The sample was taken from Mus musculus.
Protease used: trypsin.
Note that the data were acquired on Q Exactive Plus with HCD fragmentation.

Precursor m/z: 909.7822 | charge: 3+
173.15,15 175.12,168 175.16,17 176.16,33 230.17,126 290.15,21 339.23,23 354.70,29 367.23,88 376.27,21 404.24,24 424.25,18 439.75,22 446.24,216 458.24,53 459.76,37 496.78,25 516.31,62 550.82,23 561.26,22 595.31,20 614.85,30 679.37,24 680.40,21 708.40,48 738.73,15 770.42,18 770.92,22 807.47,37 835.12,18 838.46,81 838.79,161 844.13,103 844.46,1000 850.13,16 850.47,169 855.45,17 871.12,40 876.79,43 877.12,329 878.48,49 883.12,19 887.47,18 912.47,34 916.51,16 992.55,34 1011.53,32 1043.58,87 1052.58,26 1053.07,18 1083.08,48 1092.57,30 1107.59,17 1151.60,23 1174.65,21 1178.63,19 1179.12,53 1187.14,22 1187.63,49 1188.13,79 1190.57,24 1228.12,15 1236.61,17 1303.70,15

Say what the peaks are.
{"prec-H3PO4+++": 877.12, "y4": 446.24, "y1": 175.12, "whole tag": 230.17, "b1": 367.23, "y7++": 516.31, "b6": 708.40, "b7": 807.47, "y6++": 459.76, "b9": 992.55, "y9-H3PO4++": 614.85, "b17-H3PO4++": 1092.57, "b6++": 354.70, "b9++": 496.78, "b7++": 404.24, "y10-H3PO4++": 679.37, "a1": 339.23, "y8-H3PO4++": 550.82, "b8++": 439.75, "y5": 561.26, "b11-H3PO4": 1174.65, "y2": 290.15, "b5": 595.31, "b2": 424.25, "b12-H3PO4": 1303.70, "b20-H3PO4++": 1228.12}

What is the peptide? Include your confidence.
(+229.16)-HGGGGIVANLS(+79.97)EQS(+79.97)LK(+229.16)DGVDR
Probability correct: 99%

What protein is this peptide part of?
Protein phosphatase 1 regulatory subunit 7 (Ppp1r7, Q3UM45), residues 35 to 55.

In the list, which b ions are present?
b1, b2, b5, b6, b7, b8 and b9.